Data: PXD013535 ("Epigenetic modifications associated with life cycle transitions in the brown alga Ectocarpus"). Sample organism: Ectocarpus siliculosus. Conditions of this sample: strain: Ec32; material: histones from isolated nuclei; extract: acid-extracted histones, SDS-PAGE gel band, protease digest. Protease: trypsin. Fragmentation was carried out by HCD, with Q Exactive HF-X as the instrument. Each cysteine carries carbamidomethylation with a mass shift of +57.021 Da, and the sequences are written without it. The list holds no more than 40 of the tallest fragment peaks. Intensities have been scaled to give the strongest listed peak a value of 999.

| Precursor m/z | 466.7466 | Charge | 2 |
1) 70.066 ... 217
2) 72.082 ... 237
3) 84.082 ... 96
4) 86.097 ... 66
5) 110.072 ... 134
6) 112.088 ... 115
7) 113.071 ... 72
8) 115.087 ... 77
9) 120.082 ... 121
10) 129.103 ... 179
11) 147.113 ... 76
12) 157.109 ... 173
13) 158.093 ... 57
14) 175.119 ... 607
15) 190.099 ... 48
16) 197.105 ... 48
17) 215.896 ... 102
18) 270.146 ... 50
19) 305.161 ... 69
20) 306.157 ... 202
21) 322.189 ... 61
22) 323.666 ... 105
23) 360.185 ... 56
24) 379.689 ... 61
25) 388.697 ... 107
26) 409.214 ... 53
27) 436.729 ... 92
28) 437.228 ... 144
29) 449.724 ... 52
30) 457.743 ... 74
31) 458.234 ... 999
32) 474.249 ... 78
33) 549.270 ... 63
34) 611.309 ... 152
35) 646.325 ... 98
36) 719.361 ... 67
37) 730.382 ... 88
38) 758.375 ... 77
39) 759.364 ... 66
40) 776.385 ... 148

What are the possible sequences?
RGPYHFR
Posterior probability: 98%

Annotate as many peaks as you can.
175.119	y(1)
322.189	y(2)
719.361	y(5)
360.185	y(5)(2+)
776.385	y(6)
388.697	y(6)(2+)
474.249	b(4)
611.309	b(5)
306.157	b(5)(2+)
758.375	b(6)
379.689	b(6)(2+)
157.109	y(1)-18
158.093	y(1)-17
305.161	y(2)-17
759.364	y(6)-17
197.105	b(2)-17
730.382	a(6)
457.743	parent-18(2+)
458.234	parent-17(2+)
70.066	imm(P)
110.072	imm(H)
112.088	imm(R-17)
120.082	imm(F)

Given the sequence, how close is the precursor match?
We calculate m/z 466.7461, so the error is +1.0 ppm.

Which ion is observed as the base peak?
At m/z 458.234: parent-17(2+), corresponding to the whole peptide after loss of ammonia.

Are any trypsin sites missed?
Yes: after R1 (1 in all).